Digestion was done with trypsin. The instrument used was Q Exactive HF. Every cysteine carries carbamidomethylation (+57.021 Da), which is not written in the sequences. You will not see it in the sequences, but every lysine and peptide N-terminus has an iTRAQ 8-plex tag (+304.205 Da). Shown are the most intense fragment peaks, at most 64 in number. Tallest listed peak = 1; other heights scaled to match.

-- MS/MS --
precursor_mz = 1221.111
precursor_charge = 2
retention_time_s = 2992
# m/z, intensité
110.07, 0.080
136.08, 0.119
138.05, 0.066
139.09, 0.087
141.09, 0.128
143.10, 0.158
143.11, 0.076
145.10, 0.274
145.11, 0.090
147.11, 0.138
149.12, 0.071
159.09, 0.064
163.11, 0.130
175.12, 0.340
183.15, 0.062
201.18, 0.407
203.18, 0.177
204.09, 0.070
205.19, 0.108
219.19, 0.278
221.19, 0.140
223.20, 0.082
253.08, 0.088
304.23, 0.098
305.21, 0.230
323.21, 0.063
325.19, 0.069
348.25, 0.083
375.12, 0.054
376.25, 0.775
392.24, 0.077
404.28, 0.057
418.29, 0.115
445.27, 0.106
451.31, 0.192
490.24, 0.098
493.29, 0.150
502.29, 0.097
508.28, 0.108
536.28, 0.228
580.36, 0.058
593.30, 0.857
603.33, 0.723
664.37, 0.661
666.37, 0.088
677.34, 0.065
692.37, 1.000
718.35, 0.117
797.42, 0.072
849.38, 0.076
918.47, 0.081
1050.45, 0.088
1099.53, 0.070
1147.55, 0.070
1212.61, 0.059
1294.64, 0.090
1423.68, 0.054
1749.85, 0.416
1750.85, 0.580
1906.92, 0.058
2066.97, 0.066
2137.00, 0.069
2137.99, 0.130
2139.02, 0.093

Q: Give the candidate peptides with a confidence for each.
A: ACGVPTQETFQTVDLWER - 99%

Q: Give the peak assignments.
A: 159.09 = immonium W | 175.12 = y(1) | 348.25 = a(1) | 376.25 = b(1) | 490.24 = y(3) | 508.28 = a(2) | 536.28 = b(2) | 593.30 = b(3) | 603.33 = y(4) | 664.37 = a(4) | 692.37 = b(4) | 718.35 = y(5) | 918.47 = y(7) | 1147.55 = b(8) | 1212.61 = precursor-NH3²⁺ | 1294.64 = y(10) | 1423.68 = y(11) | 1749.85 = y(14) | 1750.85 = y(14) isotope

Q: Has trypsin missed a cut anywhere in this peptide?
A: Zero.

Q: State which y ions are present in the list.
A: y1, y3, y4, y5, y7, y10, y11 and y14.

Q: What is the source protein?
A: Transgelin (C7M84_013682, A0A423U9T8), residues 97 to 114.